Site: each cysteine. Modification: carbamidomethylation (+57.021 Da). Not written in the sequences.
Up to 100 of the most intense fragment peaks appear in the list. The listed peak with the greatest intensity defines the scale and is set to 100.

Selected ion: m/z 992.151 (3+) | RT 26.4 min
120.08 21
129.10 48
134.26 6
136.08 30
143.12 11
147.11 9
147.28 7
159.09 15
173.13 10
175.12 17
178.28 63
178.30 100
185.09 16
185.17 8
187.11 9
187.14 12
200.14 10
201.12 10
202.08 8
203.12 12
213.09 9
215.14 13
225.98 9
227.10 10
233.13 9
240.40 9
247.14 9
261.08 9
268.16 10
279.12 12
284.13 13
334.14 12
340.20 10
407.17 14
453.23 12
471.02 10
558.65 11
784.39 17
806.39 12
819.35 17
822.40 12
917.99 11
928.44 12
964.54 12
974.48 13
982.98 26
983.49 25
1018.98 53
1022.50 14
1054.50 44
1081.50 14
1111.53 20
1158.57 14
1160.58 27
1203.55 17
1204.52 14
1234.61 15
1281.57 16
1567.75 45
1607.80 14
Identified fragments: {"immonium F": 120.08, "immonium Y": 136.08, "y1": 175.12, "b2": 279.12, "internal PEG": 284.13, "b3": 407.17, "y3": 453.23, "y12++": 784.39, "y6": 819.35, "y17++": 1018.98, "y18++": 1054.50, "y8": 1081.50, "y20++": 1160.58, "y12": 1567.75}
Call: FMQTFVLAPEGSVPNKFYVHNDMFR
Posterior probability: 90%
Elemental formula: C138H200N34O36S2; Calculated mass: 2973.4306 Da; Protein's organism: Mus musculus; Neutral mass: 2973.431 Da; Order taken from the database: F1-M2, T4-F5, V6-L7, P9-V13, P14-F17, Y18-V19, H20-D22, M23-F24

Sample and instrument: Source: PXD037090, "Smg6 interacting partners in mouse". Sampled organism(s): Mus musculus. The sample: material: chromatoid body from testis; genotype: control (Smg6 floxed, Ngn3-Cre negative); extract: DDX4 immunoprecipitation (chromatoid body isolation). The protein sample was treated with trypsin for digestion. Run on LTQ Orbitrap Elite, fragmented with HCD.